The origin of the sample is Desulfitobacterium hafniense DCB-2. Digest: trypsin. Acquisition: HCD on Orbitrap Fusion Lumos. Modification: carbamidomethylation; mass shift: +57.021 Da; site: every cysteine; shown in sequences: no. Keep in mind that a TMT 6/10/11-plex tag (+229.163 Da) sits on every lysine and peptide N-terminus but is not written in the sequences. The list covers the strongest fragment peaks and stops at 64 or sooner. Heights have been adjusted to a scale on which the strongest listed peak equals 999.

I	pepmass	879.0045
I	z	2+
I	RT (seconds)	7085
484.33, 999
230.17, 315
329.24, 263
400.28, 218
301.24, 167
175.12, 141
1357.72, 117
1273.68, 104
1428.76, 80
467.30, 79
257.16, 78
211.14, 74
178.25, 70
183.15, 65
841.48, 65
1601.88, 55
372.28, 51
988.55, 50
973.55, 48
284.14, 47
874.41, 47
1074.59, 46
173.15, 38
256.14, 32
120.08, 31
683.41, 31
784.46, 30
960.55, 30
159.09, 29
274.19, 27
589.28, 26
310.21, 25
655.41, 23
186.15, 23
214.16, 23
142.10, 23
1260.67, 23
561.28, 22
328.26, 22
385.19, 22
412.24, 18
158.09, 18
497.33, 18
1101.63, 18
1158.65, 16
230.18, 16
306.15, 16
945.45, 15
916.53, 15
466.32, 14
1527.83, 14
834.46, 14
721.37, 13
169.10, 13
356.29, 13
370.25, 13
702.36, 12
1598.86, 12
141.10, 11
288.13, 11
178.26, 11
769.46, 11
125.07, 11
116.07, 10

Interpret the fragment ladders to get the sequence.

The precursor m/z of 879.0045 at charge 2+ translates to a neutral mass of 1755.994 Da.

y series, reading in from the C-terminus, initial value water plus a proton (19.018):
y1 175.12: +156.10 = R
y2 274.19: +99.07 = V
y4 484.33: +210.14 = a mass that would fit L/I + P
y 769.46: +285.13 = a mass that would fit E + R, or V + W
y 916.53: +147.07 = F
y 973.55: +57.02 = G
y 1074.59: +101.04 = T
y 1260.67: +186.08 = W
y 1357.72: +97.05 = P
y 1428.76: +71.04 = A
Whole peptide (MH+) minus the last y ion: 328.24 = V with the terminal +229.16

The b series is read from the N-terminus and starts from a proton (1.007):
b1 329.24: +328.23 = V with the terminal +229.16
b2 400.28: +71.04 = A
b3 497.33: +97.05 = P
b4 683.41: +186.08 = W
b5 784.46: +101.05 = T
b6 841.48: +57.02 = G
b7 988.55: +147.07 = F
b8 1101.63: +113.08 = L/I
b9 1158.65: +57.02 = G
b10 1273.68: +115.03 = D

These steps get as far as VAPWTGFLGD[210.14]VR, leaving the gaps open. Read L as L or I.

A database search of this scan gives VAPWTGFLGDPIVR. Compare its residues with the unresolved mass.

Gap 210.14 -> PI (210.137)
Total: 1755.987 Da calculated, 1755.994 Da from the precursor.

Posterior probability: 0.99
Peaks accounted for: 484.33 is y4, 230.17 is whole tag, 329.24 is b1, 400.28 is b2, 301.24 is a1, 175.12 is y1, 1357.72 is y12, 1273.68 is b10, 1428.76 is y13, 467.30 is y4-NH3, 257.16 is y2-NH3, 211.14 is int PI, 183.15 is int PI-CO, 841.48 is b6, 372.28 is a2, 988.55 is b7, 973.55 is y9, 284.14 is int PW, 1074.59 is y10, 256.14 is int PW-CO, 120.08 is Imm-F, 683.41 is b4, 784.46 is b5, 960.55 is a7, 159.09 is Imm-W, 274.19 is y2, 589.28 is int PWTGF, 310.21 is int PIV, 655.41 is a4, 1260.67 is y11, 385.19 is int PWT, 158.09 is y1-NH3, 497.33 is b3, 1101.63 is b8, 1158.65 is b9, 306.15 is int TGF, 916.53 is y8, 466.32 is y4-H2O, 169.10 is int AP, 370.25 is y3-NH3, 702.36 is int PWTGFL, 141.10 is int AP-CO, 288.13 is int WT, 769.46 is y7